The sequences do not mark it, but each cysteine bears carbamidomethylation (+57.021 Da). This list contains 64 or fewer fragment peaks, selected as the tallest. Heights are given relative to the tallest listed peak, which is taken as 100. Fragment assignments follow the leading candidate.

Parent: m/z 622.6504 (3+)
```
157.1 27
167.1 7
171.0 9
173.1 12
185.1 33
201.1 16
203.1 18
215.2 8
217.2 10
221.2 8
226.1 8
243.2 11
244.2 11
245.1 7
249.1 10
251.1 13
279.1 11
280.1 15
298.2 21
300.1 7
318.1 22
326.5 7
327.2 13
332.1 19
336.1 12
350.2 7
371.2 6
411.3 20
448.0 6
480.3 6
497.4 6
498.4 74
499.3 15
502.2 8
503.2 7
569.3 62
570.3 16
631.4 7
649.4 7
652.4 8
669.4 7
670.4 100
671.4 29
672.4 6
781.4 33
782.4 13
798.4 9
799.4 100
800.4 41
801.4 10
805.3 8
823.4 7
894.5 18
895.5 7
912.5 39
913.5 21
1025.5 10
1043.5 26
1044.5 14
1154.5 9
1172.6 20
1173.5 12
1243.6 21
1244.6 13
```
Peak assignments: y1 (185.1); y2 (298.2); y3 (411.3); y4 (498.4); y5 (569.3); y6 (670.4); y7 (799.4); y8 (912.5); y9 (1043.5); y10 (1172.6); y11 (1243.6); b2 (157.1); b4²⁺ (173.1); b8 (823.4); b12²⁺ (649.4); y1-H2O (167.1); y2-H2O (280.1); y4-H2O (480.3); y6-H2O (652.4); y7-H2O (781.4); y8-H2O (894.5); y9-H2O (1025.5); y10-H2O (1154.5); b3-H2O (226.1); b8-H2O (805.3); y4 13C (499.3); y5 13C (570.3); y6 13C (671.4); y7 13C (800.4); y8 13C (913.5); y9 13C (1044.5); y10 13C (1173.5); y11 13C (1244.6)
ID: GVSTFMAEMLETASILR[Label:13C(6)15N(4)]
Estimated confidence: 99%
Not ruled out: none found
PTMs: a heavy SILAC label on R17
Calculated monoisotopic mass: 1864.9302 Da
Intensity explained: 73%
Cleavages seen: 13 of 16
From protein: DNA mismatch repair protein Msh2 (MSH2, P43246)
Protein positions: 721-737
Species: Homo sapiens
Neutral mass: 1864.929 Da

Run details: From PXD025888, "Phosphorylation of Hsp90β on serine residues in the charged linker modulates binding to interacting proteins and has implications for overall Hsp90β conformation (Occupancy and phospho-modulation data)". Source species: Homo sapiens. For these measurements the instrument was Orbitrap Fusion. Fragment tolerance: 0.5 m/z.